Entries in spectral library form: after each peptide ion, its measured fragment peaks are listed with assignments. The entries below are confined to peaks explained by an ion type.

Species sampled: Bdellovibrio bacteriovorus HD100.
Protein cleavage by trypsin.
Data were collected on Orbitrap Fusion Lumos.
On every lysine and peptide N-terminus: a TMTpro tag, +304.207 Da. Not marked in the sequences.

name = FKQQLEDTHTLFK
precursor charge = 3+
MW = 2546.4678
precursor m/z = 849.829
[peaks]
#1 "812.518","999" (y4+)
#2 "598.388","965" (y2+)
#3 "711.471","943" (y3+)
#4 "451.319","824" (y1+)
#5 "749.933","633" (b7++ isotope)
#6 "749.433","597" (b7++)
#7 "570.854","443" (b4++)
#8 "305.214","392" (intact tag)
#9 "910.006","377" (b10-H2O++)
#10 "868.484","270" (b9++)
#11 "799.956","239" (b8++)
#12 "1497.842","230" (b7+)
#13 "919.007","216" (b10++)
#14 "1050.620","205" (y6+)
#15 "424.290","184" (a1+)
Chance of being right: 99%

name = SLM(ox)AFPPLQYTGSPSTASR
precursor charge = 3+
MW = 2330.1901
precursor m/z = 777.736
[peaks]
#1 "731.369","999" (y14++)
#2 "870.470","880" (b5+)
#3 "723.403","757" (b4+)
#4 "1026.484","430" (y10+)
#5 "863.419","374" (y9+)
#6 "652.365","353" (b3+)
#7 "1364.680","350" (y13+)
#8 "762.374","343" (y8+)
#9 "436.255","337" (internal-PPLQ)
#10 "1461.728","274" (y14+)
#11 "806.473","272" (b5-CH4SO+)
#12 "1154.541","265" (y11+)
#13 "505.329","262" (b2+)
#14 "618.321","255" (y6+)
#15 "842.477","235" (a5+)
#16 "120.081","234" (immonium F)
#17 "659.404","228" (b4-CH4SO+)
#18 "308.197","175" (internal-PPL)
#19 "1267.621","116" (y12+)
#20 "695.405","111" (a4+)
#21 "339.203","98" (internal-PLQ)
#22 "392.247","76" (b1+)
#23 "1137.517","76" (y11-NH3+)
#24 "183.149","71" (internal-PL-CO)
#25 "175.119","70" (y1+)
#26 "682.844","66" (y13++)
#27 "599.318","57" (internal-PPLQY)
#28 "1008.475","56" (y10-H2O+)
#29 "588.368","49" (b3-CH4SO+)
#30 "674.329","40" (y13-NH3++)
#31 "211.144","37" (internal-PL)
#32 "477.337","34" (a2+)
#33 "357.177","24" (internal-PSTA)
Chance of being right: 99%

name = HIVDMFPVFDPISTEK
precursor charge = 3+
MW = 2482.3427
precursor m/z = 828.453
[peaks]
#1 "385.228","999" (b4++)
#2 "769.443","497" (b4+)
#3 "768.440","487" (y4+)
#4 "978.577","405" (y6+)
#5 "1047.556","306" (b6+)
#6 "450.748","288" (b5++)
#7 "459.221","244" (internal-PVFD)
#8 "900.488","236" (b5+)
#9 "442.271","191" (b1+)
#10 "451.319","191" (y1+)
#11 "681.410","180" (y3+)
#12 "555.354","178" (b2+)
#13 "654.426","162" (b3+)
#14 "572.809","150" (b7++)
#15 "524.282","119" (b6++)
#16 "1093.602","110" (y7+)
#17 "580.360","100" (y2+)
#18 "527.359","95" (a2+)
#19 "298.175","74" (internal-PIS)
Chance of being right: 99%

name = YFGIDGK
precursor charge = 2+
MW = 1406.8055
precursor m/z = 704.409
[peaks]
#1 "508.340","999" (y2+)
#2 "468.276","724" (b1+)
#3 "900.476","714" (b5+)
#4 "940.539","532" (y6+)
#5 "623.366","481" (y3+)
#6 "793.471","398" (y5+)
#7 "440.281","353" (a1+)
#8 "305.214","324" (intact tag)
#9 "672.361","321" (b3+)
#10 "615.344","308" (b2+)
#11 "785.448","294" (b4+)
#12 "451.319","203" (y1+)
#13 "757.455","163" (a4+)
#14 "587.349","142" (a2+)
#15 "736.447","119" (y4+)
#16 "957.500","73" (b6+)
#17 "695.405","67" (prec-H2O++)
#18 "433.206","21" (internal-FGID)
Chance of being right: 90%
Also possible: YFGLDGK (5%)